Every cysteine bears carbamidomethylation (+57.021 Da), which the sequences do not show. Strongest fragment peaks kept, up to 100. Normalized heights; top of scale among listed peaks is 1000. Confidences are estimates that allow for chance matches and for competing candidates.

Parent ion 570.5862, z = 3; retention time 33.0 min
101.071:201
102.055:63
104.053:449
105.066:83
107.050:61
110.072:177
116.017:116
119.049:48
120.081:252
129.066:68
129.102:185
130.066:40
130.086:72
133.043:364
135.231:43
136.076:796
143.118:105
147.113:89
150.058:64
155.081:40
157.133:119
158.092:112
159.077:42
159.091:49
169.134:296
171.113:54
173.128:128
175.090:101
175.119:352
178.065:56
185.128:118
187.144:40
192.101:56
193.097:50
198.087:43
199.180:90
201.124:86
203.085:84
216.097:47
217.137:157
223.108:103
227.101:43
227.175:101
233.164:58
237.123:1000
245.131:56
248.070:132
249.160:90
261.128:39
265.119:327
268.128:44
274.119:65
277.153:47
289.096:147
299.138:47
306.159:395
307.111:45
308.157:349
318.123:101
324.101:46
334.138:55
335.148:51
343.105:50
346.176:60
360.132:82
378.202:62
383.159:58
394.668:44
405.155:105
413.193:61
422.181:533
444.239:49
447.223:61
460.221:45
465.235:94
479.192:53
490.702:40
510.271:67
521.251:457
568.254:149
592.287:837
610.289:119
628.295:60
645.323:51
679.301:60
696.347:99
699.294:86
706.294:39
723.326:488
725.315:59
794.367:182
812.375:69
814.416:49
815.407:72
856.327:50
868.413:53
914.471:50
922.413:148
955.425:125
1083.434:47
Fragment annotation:
175.119 y1+
335.148 y2+
422.181 y3+
521.251 y4+
261.128 y4++
592.287 y5+
723.326 y6+
794.367 y7+
922.413 y8+
265.119 b2+
378.202 b3+
465.235 b4+
628.295 b5+
158.092 y1-NH3+
318.123 y2-NH3+
405.155 y3-NH3+
706.294 y6-NH3+
447.223 b4-H2O+
610.289 b5-H2O+
237.123 a2+
143.118 int. AV-CO
171.113 int. AV
173.128 int. LS-CO
175.090 int. AM-CO
201.124 int. LS
203.085 int. AM
248.070 int. SC
249.160 int. YL-CO
274.119 int. AMA
277.153 int. YL
289.096 int. CQ
324.101 int. YC
360.132 int. CQA
101.071 immonium Q
104.053 immonium M
133.043 immonium C(cam)
136.076 immonium Y
Sequence: TYLSYCQAMAVSCR
Estimated probability: 99%
Other contenders: nothing close
Molecular formula: C71H112N20O23S3 | Error: -0.2 ppm | Intensity explained: 60% | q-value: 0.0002 | Protein: LOW QUALITY PROTEIN: complement factor I (cfi, A0ABM3EF61) | Position in protein: 159-172 | Observed mass: 1708.737 Da | Residues the ladder does not order: T1-Y2

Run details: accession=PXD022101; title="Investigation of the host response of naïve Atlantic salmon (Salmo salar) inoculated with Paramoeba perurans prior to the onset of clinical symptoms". The sample is from Salmo salar. Naive Atlantic salmon were challenged with the amoeba Paramoeba perurans, the cause of amoebic gill disease, and gill and serum were sampled from unchallenged controls and at 2, 3, 4, 7, 9, 11 and 14 days post-inoculation (four fish per timepoint). Label-free proteomics compared each timepoint with naive controls to characterise the early host immune response. This deposit holds serum runs only. Sample details: material: blood serum. Protease used: trypsin. Instrument and fragmentation method: Q Exactive, HCD.